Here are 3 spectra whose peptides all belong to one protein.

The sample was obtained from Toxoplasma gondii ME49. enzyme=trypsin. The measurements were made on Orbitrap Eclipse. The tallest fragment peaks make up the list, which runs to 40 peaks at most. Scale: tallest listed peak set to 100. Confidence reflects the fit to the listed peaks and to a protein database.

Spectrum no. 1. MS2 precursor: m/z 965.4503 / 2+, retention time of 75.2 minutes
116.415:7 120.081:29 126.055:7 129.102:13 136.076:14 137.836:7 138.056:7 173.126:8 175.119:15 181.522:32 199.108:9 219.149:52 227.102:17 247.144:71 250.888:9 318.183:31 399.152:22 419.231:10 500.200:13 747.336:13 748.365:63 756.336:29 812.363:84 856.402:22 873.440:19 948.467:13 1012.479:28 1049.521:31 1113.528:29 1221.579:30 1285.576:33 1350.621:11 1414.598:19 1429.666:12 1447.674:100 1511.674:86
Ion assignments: 175.119 y1 | 812.363 y6 | 1012.479 y8 | 1113.528 y9 | 1285.576 y11 | 1414.598 y12 | 1511.674 y13 | 756.336 y13++ | 247.144 b2 | 318.183 b3 | 419.231 b4 | 748.365 y6-CH4SO | 1221.579 y11-CH4SO | 1350.621 y12-CH4SO | 1447.674 y13-CH4SO | 747.336 y13-H2O++ | 219.149 a2 | 199.108 internal TP | 227.102 internal PE | 399.152 internal PEGD | 500.200 internal PEGDT | 120.081 immonium F | 136.076 immonium Y
Ranked matches:
#1 VFATPEGDTSLPYTM[+15.9949]ER | 99%

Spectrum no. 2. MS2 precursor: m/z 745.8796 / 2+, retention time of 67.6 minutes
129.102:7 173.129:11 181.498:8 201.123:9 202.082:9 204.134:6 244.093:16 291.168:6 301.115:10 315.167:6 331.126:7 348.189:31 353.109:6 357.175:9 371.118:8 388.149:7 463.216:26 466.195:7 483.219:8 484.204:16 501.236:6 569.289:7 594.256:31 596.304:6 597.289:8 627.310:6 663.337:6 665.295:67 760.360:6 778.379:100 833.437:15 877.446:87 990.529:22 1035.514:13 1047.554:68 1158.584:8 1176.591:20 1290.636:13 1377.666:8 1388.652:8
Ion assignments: 204.134 y2 | 291.168 y3 | 348.189 y4 | 463.216 y5 | 594.256 y6 | 665.295 y7 | 778.379 y8 | 877.446 y9 | 990.529 y10 | 1047.554 y11 | 1176.591 y12 | 1290.636 y13 | 1377.666 y14 | 201.123 b2 | 315.167 b3 | 501.236 b5 | 129.102 y1-H2O | 760.360 y8-H2O | 1158.584 y12-H2O | 483.219 b5-H2O | 484.204 b5-NH3 | 596.304 b6-H2O | 597.289 b6-NH3 | 173.129 a2 | 202.082 internal SN | 244.093 internal NE | 301.115 internal NEG | 331.126 internal SNE | 388.149 internal SNEG
Ranked matches:
#1 LSNEGLVLAMDGSGK | 99%

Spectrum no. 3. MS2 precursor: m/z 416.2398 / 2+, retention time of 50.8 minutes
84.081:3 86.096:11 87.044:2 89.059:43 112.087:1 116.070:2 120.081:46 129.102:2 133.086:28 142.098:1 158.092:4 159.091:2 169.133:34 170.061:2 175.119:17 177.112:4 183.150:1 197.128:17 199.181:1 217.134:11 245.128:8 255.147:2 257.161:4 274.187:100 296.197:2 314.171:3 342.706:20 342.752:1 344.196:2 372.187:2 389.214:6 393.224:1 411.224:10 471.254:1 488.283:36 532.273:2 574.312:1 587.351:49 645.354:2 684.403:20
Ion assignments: 175.119 y1 | 274.187 y2 | 389.214 y3 | 488.283 y4 | 587.351 y5 | 684.403 y6 | 342.706 y6++ | 245.128 b2 | 344.196 b3 | 158.092 y1-NH3 | 257.161 y2-NH3 | 372.187 y3-NH3 | 471.254 y4-NH3 | 217.134 a2 | 169.133 internal PV-CO | 197.128 internal PV | 296.197 internal PVV | 314.171 internal VVD | 411.224 internal PVVD | 112.087 immonium R-NH3 | 120.081 immonium F
Ranked matches:
#1 FPVVDVR | 99%

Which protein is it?
Rhoptry kinase family protein ROP11 (Incomplete catalytic triad) (ROP11, S8G6C2).

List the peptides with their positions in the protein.
VFATPEGDTSLPYTMER (168-184), FPVVDVR (234-240), LSNEGLVLAMDGSGK (298-312).

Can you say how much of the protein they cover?
Out of 525 residues, 39; that is 7%.